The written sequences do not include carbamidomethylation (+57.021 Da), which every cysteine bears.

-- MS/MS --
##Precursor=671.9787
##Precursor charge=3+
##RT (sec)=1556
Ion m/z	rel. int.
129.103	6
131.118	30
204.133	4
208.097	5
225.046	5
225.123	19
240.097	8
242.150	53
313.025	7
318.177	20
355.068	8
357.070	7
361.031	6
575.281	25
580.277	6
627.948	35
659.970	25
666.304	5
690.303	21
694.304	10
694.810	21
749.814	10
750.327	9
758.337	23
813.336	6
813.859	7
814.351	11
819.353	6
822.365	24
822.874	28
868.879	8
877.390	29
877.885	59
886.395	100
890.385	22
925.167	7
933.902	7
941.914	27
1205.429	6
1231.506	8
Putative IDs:
1. LQQQQRPEDAEDGAEGGGK at M+1, fairly confident, 90%
Chemical formula: C80H129N27O34 | Theoretical neutral mass: 2011.9195 Da | Bond coverage: 12 of 18 | From protein: RNA cytosine C(5)-methyltransferase NSUN2 (NSUN2, Q08J23) | Location: 10-28 | Species: Homo sapiens | Observed mass: 2012.914 Da (M+1 peak)
Peaks accounted for:
* 129.103 = y1-H2O
* 204.133 = y2
* 225.123 = b2-NH3
* 242.150 = b2
* 318.177 = y4
* 575.281 = y7
* 690.303 = y8
* 694.304 = y14++
* 694.810 = y14++ iso1
* 749.814 = y15-NH3++
* 758.337 = y15++
* 813.859 = y16-NH3++
* 819.353 = y9
* 822.365 = y16++
* 822.874 = y16++ iso1
* 877.390 = y17-H2O++
* 877.885 = y17-NH3++
* 886.395 = y17++
* 890.385 = y10
* 933.902 = b18++
* 941.914 = y18-NH3++
* 1231.506 = y13

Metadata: The sample analysed here came from Homo sapiens. Proteolysis: trypsin. Tandem mass spectra were obtained by HCD.